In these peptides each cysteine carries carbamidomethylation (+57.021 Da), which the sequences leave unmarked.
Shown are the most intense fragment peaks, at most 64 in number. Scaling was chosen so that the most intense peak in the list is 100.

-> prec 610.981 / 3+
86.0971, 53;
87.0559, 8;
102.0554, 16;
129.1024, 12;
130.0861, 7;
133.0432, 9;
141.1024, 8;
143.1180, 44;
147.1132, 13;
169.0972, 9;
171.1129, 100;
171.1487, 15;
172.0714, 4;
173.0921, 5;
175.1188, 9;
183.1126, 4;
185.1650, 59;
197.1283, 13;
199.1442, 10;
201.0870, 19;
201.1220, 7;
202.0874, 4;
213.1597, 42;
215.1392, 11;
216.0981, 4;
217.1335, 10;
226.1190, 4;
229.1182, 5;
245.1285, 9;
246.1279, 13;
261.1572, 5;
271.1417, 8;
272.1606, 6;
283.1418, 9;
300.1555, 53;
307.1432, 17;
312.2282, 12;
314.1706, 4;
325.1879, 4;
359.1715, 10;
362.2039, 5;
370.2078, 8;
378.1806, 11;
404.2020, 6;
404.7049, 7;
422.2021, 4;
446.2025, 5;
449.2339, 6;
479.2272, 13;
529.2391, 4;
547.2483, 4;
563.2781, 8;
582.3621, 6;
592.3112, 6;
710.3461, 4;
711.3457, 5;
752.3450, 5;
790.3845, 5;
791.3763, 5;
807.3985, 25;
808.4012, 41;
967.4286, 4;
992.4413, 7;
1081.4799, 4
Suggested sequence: VIVVGNPANTNCLTACK
Certainty: 99%
Elemental formula: C76H131N23O25S2 | Calculated mass: 1829.9128 Da | Explained intensity: 36% | Backbone bonds with an ion: 11 of 16 | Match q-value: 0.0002 | Organism: Felis catus | Measured neutral mass: 1829.921 Da
Annotation:
- 86.0971: imm(L/I)
- 87.0559: imm(N)
- 129.1024: y1-H2O
- 130.0861: y1-NH3
- 133.0432: imm(C(cam))
- 147.1132: y1
- 185.1650: a2
- 213.1597: b2
- 271.1417: int. VGN
- 283.1418: int. NPA
- 307.1432: y2
- 312.2282: b3
- 370.2078: int. VVGN
- 378.1806: y3
- 479.2272: y4
- 582.3621: b6
- 592.3112: y5
- 752.3450: y6
- 967.4286: y8
- 1081.4799: y9
Likely interfering peptide: VAEIPFNSTNK [z=2] - b2 171.1129, y2 261.1572, b3 300.1555, y3 362.2039, y4 449.2339, y5 563.2781, y6 710.3461, y7 807.3985

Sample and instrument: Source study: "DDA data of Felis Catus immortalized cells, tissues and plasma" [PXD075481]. The sample material stems from Felis catus. Protein digestion was performed with trypsin. Acquisition details: instrument Q Exactive HF, fragmentation HCD.